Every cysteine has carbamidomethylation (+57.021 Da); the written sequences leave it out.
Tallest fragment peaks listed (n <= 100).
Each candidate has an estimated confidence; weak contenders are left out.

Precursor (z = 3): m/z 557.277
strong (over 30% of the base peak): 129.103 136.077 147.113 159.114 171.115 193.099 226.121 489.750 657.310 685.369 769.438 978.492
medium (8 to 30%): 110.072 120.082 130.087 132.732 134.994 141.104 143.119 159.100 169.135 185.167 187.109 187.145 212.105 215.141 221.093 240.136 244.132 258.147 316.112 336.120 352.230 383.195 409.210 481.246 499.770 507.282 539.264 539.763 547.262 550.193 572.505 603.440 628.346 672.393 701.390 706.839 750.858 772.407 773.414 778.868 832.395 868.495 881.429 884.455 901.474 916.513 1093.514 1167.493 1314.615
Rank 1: LGSVGYDPNEKTFDK
Match confidence: very high, 99%
Elemental formula: C74H112N18O26
Bond coverage: 9 of 14
Protein match: Propionyl-CoA carboxylase alpha chain, mitochondrial (PCCA, P05165)
Protein positions: 51-65
Measured neutral mass: 1668.809 Da
Assignments: 120.082 is imm(F), 129.103 is y1-H2O+, 130.087 is y1-NH3+, 136.077 is imm(Y), 143.119 is a2+, 147.113 is y1+, 159.114 is int. SV-CO, 171.115 is b2+, 187.109 is int. SV, 193.099 is int. GY-CO, 212.105 is int. PN, 221.093 is int. GY, 240.136 is b3-H2O+, 244.132 is y2-H2O+, 258.147 is b3+, 336.120 is int. GYD, 409.210 is y3+, 489.750 is y8++, 547.262 is y9++, 657.310 is y11++, 706.839 is y12++, 778.868 is y14++, 881.429 is y7+, 978.492 is y8+, 1093.514 is y9+

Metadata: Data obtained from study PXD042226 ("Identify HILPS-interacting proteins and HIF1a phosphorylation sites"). The sample comes from Homo sapiens. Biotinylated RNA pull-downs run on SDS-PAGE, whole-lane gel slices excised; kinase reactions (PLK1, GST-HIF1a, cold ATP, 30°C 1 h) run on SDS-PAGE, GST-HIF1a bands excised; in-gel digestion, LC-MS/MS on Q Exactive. Sample details: material: RNA pull-down eluate; treatment: bait: biotinylated sense HILPS RNA. The peptides come from proteins digested with trypsin. The fragmentation method was HCD, and the measurements were made on Q Exactive.